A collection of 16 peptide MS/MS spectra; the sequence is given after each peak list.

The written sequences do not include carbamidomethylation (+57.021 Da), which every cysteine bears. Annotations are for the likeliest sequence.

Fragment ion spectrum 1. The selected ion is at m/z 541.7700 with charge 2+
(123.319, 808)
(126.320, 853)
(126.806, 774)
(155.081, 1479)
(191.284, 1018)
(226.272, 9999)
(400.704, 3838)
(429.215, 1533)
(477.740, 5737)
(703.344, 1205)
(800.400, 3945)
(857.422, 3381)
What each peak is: y7 = 703.344, y8 +P = 800.400, y8++ = 400.704, y9 +G = 857.422, y9++ = 429.215, y10++ +P = 477.740, internal GP = 155.081
Interpretation: AGPGPGSAQGQR [90%]

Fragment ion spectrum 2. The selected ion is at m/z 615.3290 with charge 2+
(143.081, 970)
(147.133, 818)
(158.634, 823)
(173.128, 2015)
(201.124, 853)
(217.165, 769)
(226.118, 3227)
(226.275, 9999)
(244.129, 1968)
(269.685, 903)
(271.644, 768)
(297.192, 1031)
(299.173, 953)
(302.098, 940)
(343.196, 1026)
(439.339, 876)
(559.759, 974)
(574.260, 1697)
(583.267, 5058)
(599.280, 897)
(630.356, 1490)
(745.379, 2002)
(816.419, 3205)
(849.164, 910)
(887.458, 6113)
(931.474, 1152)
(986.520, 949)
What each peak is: y7 = 630.356, y8 +D = 745.379, y9 +A = 816.419, y10 +A = 887.458, y11 +V = 986.520, b2 +AA = 143.081, b3 +T = 244.129, b4 +V = 343.196, y2-NH3 = 201.124, b3-H2O = 226.118
Interpretation: AATVAADAQAAAAK [90%]

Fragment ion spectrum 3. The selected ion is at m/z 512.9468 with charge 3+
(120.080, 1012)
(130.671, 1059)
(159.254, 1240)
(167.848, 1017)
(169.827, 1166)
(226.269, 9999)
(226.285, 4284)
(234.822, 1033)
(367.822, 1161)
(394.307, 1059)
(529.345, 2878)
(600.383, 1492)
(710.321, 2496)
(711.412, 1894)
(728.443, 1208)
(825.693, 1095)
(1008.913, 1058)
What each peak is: y5 = 529.345, y6 +A = 600.383, y7 +Q = 728.443, y14++ = 711.412, b7 = 710.321, F immonium = 120.080
Interpretation: DPAHAAFVQAGAILR [90%]

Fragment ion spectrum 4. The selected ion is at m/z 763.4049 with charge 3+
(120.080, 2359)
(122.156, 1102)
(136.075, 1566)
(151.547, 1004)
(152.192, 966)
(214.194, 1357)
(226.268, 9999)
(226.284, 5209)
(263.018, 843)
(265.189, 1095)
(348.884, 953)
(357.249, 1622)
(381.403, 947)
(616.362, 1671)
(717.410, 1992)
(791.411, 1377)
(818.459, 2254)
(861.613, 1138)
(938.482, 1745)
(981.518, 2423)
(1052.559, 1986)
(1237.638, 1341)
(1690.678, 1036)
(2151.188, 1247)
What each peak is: y3 +PLK = 357.249, y6 +GTT = 616.362, y7 +T = 717.410, y8 +T = 818.459, y9 +Y = 981.518, y10 +A = 1052.559, y12 +GQ = 1237.638, b8 = 791.411, b9 +F = 938.482, F immonium = 120.080, Y immonium = 136.075
Interpretation: LAM(+15.99)LAFAGFIGQAYTTGTTPLK [90%]

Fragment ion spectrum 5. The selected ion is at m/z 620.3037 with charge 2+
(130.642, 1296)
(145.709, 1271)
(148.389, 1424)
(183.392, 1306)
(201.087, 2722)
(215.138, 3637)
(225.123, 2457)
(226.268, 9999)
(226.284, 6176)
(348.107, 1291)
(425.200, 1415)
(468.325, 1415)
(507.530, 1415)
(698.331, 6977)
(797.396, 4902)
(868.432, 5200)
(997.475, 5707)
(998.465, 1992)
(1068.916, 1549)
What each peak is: y5 = 698.331, y6 +V = 797.396, y7 +A = 868.432, y8 +E = 997.475, b2-H2O = 225.123, b4-H2O = 425.200, a2 = 215.138, internal EA = 201.087
Interpretation: ELEAVSCLYR [90%]

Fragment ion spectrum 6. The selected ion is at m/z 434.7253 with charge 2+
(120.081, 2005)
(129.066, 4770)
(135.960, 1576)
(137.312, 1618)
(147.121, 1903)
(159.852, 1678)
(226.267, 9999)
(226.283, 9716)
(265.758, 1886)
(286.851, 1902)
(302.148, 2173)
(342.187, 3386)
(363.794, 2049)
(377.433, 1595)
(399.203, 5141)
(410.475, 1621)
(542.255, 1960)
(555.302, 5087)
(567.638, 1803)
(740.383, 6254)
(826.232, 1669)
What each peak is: y2 +PW = 302.148, y3 +P = 399.203, y4 +R = 555.302, y5++ +Q = 342.187, y6 +G = 740.383, b2 +GA = 129.066
Interpretation: GAGQRPPW [98%]

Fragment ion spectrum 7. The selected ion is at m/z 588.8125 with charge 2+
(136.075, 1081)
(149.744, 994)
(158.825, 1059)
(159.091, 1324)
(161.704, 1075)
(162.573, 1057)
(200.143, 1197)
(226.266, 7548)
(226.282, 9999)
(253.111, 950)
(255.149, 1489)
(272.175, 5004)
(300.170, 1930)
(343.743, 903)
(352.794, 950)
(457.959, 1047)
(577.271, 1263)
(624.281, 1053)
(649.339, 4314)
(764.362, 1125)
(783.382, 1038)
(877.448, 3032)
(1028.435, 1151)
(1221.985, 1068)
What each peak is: y6 = 649.339, y7 +D = 764.362, y8 +L = 877.448, b2 +WL = 300.170, a2 = 272.175, W immonium = 159.091
Interpretation: WLLDPNHPGK [90%]

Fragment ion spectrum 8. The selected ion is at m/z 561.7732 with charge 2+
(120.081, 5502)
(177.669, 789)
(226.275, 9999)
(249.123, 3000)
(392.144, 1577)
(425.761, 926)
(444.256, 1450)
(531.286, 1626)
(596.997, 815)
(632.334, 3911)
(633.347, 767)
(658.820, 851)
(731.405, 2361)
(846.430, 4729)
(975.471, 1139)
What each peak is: y4 = 444.256, y5 +S = 531.286, y6 +T = 632.334, y7 +V = 731.405, y8 +D = 846.430, y9 +E = 975.471, b3 +FED = 392.144, a2 = 249.123, F immonium = 120.081
Interpretation: FEDVTSPATR [99%]

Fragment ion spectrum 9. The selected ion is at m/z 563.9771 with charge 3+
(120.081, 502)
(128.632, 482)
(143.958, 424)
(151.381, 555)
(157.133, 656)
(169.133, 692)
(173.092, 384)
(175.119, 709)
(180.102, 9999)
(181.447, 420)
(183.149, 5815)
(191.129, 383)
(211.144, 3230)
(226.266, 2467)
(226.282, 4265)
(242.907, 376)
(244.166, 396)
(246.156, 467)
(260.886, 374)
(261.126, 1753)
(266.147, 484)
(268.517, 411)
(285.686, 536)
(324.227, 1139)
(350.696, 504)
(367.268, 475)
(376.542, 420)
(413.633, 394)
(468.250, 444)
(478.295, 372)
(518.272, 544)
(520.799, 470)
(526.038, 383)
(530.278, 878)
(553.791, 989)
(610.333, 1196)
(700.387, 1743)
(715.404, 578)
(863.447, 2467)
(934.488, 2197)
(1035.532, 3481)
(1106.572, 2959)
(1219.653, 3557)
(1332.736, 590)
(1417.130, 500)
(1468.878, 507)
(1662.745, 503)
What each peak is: y1 +R = 175.119, y2 +A = 246.156, y4 +HF = 530.278, y6 +GL = 700.387, y6++ = 350.696, y7 +Y = 863.447, y8 +A = 934.488, y9 +T = 1035.532, y9++ = 518.272, y10 +A = 1106.572, y10++ = 553.791, y11 +L = 1219.653, y11++ = 610.333, y12 +I = 1332.736, y13++ +P = 715.404, b2 +LM(+15.99) = 261.126, internal PIL = 324.227, F immonium = 120.081
Interpretation: LM(+15.99)PILATAYGLHFAR [99%]

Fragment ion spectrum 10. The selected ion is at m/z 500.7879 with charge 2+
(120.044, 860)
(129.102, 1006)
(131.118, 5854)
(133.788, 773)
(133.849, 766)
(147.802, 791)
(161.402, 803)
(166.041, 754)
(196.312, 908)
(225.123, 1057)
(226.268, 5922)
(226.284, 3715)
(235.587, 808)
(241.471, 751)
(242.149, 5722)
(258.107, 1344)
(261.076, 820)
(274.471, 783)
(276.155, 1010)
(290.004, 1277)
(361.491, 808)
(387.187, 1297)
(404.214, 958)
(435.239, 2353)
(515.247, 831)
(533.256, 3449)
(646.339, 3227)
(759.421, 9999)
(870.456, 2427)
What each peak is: y2 +EK = 276.155, y3 +Q = 404.214, y4 +E = 533.256, y5 +L = 646.339, y6 +L = 759.421, b2 +LQ = 242.149, y1-H2O = 129.102, y3-NH3 = 387.187, y4-H2O = 515.247, y7-NH3 = 870.456, y7-H2O++ = 435.239, b2-NH3 = 225.123, internal EQ = 258.107
Interpretation: LQLLEQEK [99%]

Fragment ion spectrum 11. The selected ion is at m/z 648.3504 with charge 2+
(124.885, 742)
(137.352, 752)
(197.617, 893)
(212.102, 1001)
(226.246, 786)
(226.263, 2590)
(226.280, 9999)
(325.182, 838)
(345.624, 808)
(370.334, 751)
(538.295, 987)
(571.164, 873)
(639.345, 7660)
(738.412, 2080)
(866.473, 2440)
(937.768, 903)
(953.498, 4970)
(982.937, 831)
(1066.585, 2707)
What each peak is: y4 = 538.295, y5 +T = 639.345, y6 +V = 738.412, y7 +Q = 866.473, y8 +S = 953.498, y9 +L = 1066.585, b2-H2O = 212.102, b3-H2O = 325.182
Interpretation: QTLSQVTTVYR [99%]

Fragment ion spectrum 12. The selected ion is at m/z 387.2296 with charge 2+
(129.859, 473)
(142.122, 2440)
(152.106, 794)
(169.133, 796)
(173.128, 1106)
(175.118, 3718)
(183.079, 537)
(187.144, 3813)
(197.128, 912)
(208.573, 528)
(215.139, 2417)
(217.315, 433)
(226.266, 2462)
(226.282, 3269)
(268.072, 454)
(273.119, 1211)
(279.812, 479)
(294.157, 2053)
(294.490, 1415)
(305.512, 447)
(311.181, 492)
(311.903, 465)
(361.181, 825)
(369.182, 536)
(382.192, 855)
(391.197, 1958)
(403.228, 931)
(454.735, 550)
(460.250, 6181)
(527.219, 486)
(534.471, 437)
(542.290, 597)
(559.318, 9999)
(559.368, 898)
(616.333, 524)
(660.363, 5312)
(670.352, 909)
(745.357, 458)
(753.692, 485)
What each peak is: y1 +R = 175.118, y3 +LD = 403.228, y4 +G = 460.250, y5 +V = 559.318, y6 +T = 660.363, b2 +LT = 215.139, y2-NH3 = 273.119, y5-NH3 = 542.290, b2-H2O = 197.128, a2 = 187.144
Interpretation: LTVGLDR [99%]

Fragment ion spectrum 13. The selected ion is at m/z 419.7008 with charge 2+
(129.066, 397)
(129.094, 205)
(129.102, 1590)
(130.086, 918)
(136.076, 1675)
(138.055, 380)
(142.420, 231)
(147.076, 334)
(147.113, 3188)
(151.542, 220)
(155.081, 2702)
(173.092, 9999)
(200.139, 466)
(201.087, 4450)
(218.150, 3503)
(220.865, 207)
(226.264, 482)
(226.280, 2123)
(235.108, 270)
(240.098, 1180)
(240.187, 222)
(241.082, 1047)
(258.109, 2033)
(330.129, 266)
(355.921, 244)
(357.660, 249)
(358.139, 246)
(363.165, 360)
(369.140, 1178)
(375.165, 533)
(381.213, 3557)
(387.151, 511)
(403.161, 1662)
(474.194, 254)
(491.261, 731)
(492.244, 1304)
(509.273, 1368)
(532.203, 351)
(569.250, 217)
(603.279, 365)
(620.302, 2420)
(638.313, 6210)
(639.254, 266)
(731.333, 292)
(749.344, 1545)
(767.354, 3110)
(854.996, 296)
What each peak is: y1 +K = 147.113, y2 +A = 218.150, y3 +Y = 381.213, y4 +Q = 509.273, y5 +E = 638.313, y6 +E = 767.354, b2 +AE = 201.087, b3 +E = 330.129, y1-H2O = 129.102, y1-NH3 = 130.086, y2-H2O = 200.139, y4-H2O = 491.261, y4-NH3 = 492.244, y5-H2O = 620.302, y6-H2O = 749.344, a2 = 173.092, internal YA = 235.108, internal EQ-H2O = 240.098, internal EQ = 258.109, internal QYA = 363.165, internal EEQ-H2O = 369.140, internal EEQ = 387.151, Y immonium = 136.076
Interpretation: AEEQYAK [99%]

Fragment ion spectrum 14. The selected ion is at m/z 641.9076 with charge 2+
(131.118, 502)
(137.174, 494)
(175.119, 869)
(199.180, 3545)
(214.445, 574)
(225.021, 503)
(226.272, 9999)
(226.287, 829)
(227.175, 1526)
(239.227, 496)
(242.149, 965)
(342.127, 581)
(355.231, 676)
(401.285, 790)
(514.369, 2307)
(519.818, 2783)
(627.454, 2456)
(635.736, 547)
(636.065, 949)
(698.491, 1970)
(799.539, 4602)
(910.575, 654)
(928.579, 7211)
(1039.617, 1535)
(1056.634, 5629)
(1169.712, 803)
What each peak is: y1 +R = 175.119, y3 +LL = 401.285, y4 +L = 514.369, y5 +L = 627.454, y6 +A = 698.491, y7 +T = 799.539, y8 +E = 928.579, y9 +Q = 1056.634, y10 +L = 1169.712, b2 +LL = 227.175, b3 +Q = 355.231, y8-H2O = 910.575, y9-NH3 = 1039.617, y9-H2O++ = 519.818, a2 = 199.180, internal LQ = 242.149
Interpretation: LLQETALLLLR [99%]

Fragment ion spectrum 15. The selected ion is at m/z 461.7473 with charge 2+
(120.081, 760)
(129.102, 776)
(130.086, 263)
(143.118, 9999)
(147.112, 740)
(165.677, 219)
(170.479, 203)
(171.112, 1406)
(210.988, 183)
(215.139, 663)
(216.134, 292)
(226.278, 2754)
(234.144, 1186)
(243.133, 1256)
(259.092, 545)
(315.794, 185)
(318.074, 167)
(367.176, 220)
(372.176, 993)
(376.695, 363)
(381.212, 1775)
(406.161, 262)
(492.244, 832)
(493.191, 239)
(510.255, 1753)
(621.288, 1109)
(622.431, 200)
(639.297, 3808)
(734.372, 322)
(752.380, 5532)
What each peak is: y1 +K = 147.112, y2 +S = 234.144, y3 +F = 381.212, y4 +E = 510.255, y5 +E = 639.297, y6 +I = 752.380, y6++ = 376.695, b2 +GI = 171.112, y1-H2O = 129.102, y1-NH3 = 130.086, y2-H2O = 216.134, y4-H2O = 492.244, y5-H2O = 621.288, y6-H2O = 734.372, a2 = 143.118, internal IE-CO = 215.139, internal IE = 243.133, internal EE = 259.092, internal IEE = 372.176, internal EEF = 406.161, internal EEFS = 493.191, F immonium = 120.081
Interpretation: GIIEEFSK [99%]

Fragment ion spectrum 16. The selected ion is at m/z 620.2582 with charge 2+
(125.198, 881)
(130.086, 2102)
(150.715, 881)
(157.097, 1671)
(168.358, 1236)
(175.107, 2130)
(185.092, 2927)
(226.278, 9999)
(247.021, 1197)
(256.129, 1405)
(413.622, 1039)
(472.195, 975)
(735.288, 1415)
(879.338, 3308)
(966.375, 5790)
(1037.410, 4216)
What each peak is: y7 = 735.288, y10 +SGS = 966.375, y11 +A = 1037.410, b10 = 879.338, b2-H2O = 185.092, b3-H2O = 256.129, a2 = 175.107
Interpretation: TTASGSDSDGEGR [90%]

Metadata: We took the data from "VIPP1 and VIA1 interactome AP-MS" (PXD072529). The study's record names Synechocystis sp. PCC 6803 and Chlamydomonas reinhardtii. Digitonin lysis, anti-VIPP1 (Protein A Dynabeads) or anti-FLAG M2 immunoprecipitation, SDS-PAGE, in-gel reduction, alkylation and trypsin digestion; nano-LC C18 with Orbitrap Exploris 480 FAIMS DDA or Orbitrap Astral DIA. Sample details: extract: co-immunoprecipitation eluate, in-gel trypsin digest. The digestion used trypsin. Fragmentation | HCD.